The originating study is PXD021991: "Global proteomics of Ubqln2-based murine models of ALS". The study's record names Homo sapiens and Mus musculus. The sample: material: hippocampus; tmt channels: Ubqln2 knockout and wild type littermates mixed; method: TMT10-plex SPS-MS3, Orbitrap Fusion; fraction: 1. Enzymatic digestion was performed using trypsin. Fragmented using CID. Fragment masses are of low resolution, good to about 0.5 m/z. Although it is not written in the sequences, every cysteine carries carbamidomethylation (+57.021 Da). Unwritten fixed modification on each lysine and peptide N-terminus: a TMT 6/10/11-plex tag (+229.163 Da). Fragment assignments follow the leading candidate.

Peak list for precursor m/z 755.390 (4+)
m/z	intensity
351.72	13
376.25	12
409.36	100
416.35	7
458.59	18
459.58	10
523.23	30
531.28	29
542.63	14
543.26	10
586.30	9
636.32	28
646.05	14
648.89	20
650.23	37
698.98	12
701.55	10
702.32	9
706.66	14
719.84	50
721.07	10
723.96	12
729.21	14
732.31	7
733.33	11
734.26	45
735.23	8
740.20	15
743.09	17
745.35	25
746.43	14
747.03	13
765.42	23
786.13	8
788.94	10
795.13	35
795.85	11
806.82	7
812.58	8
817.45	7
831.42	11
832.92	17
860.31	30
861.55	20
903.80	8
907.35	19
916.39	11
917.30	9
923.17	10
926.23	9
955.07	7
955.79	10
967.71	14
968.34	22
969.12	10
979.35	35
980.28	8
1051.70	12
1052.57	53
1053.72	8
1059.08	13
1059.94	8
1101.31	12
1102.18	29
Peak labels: 351.72 [b2++], 376.25 [y1], 409.36 [b3++], 523.23 [y2], 636.32 [y3], 648.89 [b8++], 734.26 [b10++], 765.42 [y4], 795.13 [b17+++], 817.45 [b3], 916.39 [b4], 968.34 [y14++], 979.35 [b14++], 1059.08 [b15++], 1101.31 [y17++]
Matches:
1. KDDVPAPDGNSCEICHEIFK: 99%
PTMs: only the fixed ones | Calculated mass: 3017.5195 Da | Explained intensity: 36% | Measured neutral mass: 3017.531 Da